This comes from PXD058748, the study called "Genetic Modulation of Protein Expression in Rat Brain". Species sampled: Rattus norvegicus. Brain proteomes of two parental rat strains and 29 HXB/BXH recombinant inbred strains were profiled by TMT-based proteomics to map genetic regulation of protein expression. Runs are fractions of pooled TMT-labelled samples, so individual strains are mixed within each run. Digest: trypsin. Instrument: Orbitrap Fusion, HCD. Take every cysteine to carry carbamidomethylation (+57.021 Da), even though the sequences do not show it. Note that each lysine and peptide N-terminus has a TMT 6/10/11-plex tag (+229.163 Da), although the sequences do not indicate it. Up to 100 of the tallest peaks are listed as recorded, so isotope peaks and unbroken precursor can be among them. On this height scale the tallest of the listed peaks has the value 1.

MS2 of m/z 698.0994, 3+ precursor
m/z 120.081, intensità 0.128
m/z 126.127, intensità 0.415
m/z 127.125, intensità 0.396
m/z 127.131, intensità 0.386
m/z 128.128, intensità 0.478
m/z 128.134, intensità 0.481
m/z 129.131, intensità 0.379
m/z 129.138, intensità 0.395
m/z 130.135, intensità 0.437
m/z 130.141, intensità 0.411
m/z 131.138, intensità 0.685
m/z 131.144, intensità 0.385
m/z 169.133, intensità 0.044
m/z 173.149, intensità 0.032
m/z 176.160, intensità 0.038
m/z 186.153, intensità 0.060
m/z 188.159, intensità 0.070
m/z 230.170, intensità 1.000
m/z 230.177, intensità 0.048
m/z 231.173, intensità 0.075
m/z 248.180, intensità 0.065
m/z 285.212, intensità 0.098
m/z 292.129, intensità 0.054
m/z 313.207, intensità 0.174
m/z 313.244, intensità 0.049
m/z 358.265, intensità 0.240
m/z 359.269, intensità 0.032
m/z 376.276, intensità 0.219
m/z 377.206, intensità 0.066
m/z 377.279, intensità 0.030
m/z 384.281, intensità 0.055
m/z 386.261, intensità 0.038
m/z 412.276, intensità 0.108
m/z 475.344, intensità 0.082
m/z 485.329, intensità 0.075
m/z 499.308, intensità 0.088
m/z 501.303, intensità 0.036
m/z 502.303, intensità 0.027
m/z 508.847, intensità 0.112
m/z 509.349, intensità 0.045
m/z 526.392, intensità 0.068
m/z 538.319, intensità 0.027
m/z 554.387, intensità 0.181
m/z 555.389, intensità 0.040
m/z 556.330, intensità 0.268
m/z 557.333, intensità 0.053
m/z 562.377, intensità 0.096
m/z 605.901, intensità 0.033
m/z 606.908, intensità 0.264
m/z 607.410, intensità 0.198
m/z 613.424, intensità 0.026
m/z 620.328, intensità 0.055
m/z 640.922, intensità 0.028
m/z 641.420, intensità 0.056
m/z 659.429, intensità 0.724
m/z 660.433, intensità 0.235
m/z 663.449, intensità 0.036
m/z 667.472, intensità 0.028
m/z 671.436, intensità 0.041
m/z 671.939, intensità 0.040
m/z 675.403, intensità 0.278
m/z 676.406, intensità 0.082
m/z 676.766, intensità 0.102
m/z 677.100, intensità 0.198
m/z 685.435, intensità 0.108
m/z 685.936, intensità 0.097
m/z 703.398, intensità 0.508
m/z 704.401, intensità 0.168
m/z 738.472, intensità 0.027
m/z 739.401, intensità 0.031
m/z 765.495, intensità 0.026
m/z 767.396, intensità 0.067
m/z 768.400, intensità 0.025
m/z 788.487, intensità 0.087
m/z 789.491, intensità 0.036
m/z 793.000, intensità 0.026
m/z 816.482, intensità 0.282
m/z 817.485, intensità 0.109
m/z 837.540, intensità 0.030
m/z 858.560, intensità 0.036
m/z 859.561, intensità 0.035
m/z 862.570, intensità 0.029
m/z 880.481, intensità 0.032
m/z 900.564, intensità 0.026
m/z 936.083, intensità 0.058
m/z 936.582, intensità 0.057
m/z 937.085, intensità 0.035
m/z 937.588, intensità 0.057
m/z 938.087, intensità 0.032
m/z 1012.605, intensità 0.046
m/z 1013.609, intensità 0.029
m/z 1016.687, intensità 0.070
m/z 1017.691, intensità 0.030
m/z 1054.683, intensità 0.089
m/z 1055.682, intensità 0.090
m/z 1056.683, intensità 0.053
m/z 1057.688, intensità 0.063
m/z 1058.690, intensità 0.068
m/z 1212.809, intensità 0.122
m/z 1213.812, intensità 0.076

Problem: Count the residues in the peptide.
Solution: 13 amino acid residues.

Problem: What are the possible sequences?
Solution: M[Oxidation]VSGFIPVKPSVK
Est. probability: 0.99

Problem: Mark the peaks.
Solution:
376.276	y1
475.344	y2
562.377	y3
659.429	y4
1016.687	y5
508.847	y5^2+
1212.809	y7
606.908	y7^2+
663.449	y8^2+
765.495	y10^2+
377.206	b1
620.328	b4
767.396	b5
880.481	b6
358.265	y1-H2O
641.420	y4-H2O
412.276	b2-CH4SO
499.308	b3-CH4SO
556.330	b4-CH4SO
703.398	b5-CH4SO
816.482	b6-CH4SO
1012.605	b8-CH4SO
739.401	a5
676.766	p-CH4SO^3+
292.129	internal-SGF
554.387	internal-PVK
667.472	internal-IPVK
738.472	internal-PVKPS
837.540	internal-PVKPSV
120.081	immonium F
230.170	tag ion
126.127	reporter ion
127.125	reporter ion
127.131	reporter ion
128.128	reporter ion
128.134	reporter ion
129.131	reporter ion
129.138	reporter ion
130.135	reporter ion
130.141	reporter ion
131.138	reporter ion
131.144	reporter ion
231.173	tag ion iso1
359.269	y1-H2O iso1
377.279	y1 iso1
509.349	y5^2+ iso1
555.389	internal-PVK iso1
557.333	b4-CH4SO iso1
607.410	y7^2+ iso1
660.433	y4 iso1
677.100	p-CH4SO^3+ iso1
704.401	b5-CH4SO iso1
768.400	b5 iso1
817.485	b6-CH4SO iso1
1013.609	b8-CH4SO iso1
1017.691	y5 iso1
1213.812	y7 iso1

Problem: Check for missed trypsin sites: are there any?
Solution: Count: 0.